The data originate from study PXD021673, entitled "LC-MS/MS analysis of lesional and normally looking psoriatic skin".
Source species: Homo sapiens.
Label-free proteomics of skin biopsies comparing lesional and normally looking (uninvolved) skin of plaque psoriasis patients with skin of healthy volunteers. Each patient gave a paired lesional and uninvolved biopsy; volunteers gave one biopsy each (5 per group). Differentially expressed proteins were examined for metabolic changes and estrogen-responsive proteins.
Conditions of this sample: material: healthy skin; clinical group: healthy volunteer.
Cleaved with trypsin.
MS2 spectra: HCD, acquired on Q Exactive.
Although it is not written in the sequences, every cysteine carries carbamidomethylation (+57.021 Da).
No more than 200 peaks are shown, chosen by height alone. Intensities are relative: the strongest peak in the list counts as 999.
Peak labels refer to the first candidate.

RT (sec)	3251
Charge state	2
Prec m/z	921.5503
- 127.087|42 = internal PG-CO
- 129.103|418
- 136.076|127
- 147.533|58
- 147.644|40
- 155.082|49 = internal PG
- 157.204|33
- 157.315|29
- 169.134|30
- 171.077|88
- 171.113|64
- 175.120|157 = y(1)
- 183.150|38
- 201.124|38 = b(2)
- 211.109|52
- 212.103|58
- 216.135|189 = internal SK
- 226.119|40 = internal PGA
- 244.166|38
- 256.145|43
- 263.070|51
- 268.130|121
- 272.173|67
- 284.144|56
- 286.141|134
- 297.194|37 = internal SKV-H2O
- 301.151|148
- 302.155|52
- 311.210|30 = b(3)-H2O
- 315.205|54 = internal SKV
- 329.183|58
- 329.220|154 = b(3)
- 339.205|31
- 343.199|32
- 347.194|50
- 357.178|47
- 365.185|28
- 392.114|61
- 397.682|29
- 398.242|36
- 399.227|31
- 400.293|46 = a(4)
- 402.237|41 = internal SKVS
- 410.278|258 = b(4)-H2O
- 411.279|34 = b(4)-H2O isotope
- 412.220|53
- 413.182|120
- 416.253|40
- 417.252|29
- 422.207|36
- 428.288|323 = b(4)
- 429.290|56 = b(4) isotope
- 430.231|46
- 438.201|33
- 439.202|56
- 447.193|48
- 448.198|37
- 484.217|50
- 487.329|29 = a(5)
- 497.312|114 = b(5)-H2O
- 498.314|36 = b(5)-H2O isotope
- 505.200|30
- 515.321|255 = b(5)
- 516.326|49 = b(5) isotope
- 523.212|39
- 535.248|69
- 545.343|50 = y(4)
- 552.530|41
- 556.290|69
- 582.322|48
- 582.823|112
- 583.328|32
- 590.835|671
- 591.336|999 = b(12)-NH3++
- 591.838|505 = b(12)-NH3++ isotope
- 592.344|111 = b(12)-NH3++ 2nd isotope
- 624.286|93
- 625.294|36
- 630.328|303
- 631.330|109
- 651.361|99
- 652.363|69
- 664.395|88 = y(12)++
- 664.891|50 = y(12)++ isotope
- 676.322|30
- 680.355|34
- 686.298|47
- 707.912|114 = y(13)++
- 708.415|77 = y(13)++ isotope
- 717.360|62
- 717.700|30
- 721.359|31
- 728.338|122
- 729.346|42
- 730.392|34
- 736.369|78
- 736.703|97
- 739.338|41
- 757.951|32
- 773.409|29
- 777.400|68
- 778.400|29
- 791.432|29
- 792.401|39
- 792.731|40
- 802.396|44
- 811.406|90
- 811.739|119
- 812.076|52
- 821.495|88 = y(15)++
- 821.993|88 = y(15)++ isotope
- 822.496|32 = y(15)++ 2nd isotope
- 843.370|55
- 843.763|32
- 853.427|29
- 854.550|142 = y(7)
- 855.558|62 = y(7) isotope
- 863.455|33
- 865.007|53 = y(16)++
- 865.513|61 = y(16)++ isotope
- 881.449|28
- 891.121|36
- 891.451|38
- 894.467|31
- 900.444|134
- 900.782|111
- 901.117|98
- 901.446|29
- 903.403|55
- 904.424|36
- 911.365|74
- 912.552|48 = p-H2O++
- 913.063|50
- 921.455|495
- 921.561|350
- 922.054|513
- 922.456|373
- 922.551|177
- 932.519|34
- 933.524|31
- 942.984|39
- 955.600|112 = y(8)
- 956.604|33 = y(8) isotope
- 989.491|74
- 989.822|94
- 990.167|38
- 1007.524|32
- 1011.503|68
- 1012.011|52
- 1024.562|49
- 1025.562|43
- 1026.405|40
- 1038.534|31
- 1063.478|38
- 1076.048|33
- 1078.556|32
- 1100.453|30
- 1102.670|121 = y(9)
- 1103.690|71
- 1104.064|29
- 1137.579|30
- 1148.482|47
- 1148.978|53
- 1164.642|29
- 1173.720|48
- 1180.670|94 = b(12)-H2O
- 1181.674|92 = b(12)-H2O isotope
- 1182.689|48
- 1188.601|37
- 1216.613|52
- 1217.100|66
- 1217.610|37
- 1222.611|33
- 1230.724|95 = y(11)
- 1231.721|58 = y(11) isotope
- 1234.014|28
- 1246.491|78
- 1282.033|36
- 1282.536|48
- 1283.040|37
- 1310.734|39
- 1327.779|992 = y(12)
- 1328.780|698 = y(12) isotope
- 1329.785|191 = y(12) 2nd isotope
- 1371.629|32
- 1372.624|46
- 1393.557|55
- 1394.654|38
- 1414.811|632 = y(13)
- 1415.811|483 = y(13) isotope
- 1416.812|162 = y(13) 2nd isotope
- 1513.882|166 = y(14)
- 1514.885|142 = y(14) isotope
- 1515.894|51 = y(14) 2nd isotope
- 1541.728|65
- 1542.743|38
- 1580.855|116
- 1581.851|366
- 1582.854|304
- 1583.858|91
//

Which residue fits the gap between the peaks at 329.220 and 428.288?
The spacing of 99.068 matches valine (V), whose residue mass is 99.068.

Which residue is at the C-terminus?
R (arginine).

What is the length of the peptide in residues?
Residue count: 17.

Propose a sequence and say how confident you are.
ISKVSPGAFTPLVKLER (confidence 0.99)